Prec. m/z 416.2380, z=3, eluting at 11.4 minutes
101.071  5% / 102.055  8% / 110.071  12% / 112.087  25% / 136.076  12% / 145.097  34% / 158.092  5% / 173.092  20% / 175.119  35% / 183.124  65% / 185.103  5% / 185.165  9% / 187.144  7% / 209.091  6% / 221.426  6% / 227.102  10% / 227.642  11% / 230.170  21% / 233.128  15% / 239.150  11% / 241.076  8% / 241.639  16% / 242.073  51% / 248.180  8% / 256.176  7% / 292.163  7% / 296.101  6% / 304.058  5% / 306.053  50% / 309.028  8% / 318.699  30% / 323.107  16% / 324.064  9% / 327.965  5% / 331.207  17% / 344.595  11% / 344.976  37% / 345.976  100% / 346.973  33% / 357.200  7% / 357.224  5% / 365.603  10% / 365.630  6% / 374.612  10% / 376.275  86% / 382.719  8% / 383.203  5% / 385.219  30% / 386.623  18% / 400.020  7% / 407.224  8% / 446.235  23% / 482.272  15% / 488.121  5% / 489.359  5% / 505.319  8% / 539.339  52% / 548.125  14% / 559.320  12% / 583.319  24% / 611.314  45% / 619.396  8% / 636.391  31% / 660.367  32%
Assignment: VREPEPYK(+229.16)
Conf.: confident, 99%
Modifications: a TMT 6/10/11-plex tag on K8; Chemical formula: C54[13C]4H92N13[15N]O16; Monoisotopic mass: 1245.6920 Da; Explained intensity: 36%; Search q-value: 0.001
Annotation: [(102.06, "Imm-E"), (112.09, "Imm-R-NH3"), (136.08, "Imm-Y"), (230.17, "tag ion"), (233.13, "b_4-NH3++"), (239.15, "b_2-NH3"), (241.64, "b_4++"), (256.18, "b_2"), (318.70, "y_3++"), (357.22, "a_3"), (376.28, "y_1"), (383.20, "internal REP"), (385.22, "b_3"), (482.27, "b_4"), (539.34, "y_2"), (583.32, "a_5"), (611.31, "b_5"), (636.39, "y_3")]

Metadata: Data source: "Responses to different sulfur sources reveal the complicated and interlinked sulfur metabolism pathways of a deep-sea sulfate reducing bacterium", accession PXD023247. Sample organism: Oceanidesulfovibrio marinus. Sample details: run type: fraction series; strain: CS1; material: cells. The protease used was trypsin. Instrument: Q Exactive Plus; fragmentation: HCD.